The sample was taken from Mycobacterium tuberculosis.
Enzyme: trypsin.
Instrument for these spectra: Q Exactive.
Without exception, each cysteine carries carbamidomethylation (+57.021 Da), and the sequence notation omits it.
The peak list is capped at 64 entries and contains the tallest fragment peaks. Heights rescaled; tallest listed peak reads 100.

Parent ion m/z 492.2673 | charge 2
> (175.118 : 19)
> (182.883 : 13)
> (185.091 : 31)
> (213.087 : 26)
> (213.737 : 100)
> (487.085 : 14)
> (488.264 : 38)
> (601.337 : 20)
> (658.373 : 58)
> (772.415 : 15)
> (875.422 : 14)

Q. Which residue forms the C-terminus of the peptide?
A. R, arginine.

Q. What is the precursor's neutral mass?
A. Subtract 1.00728 from the m/z and multiply the result by 2: 982.520 Da.

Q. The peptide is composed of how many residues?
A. Residues: 10.

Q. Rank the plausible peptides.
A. DPLGIGAANR
Conf.: 99%
Alternatives: none in contention

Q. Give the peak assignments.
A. {"y(7)": 658.373, "y(5)": 488.264, "a(2)": 185.091, "b(2)": 213.087, "y(6)": 601.337, "y(1)": 175.118}

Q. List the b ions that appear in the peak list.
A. b2.

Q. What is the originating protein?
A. Carboxymethylenebutenolidase (clcD, A0A2I7W8B8), residues 159 to 168.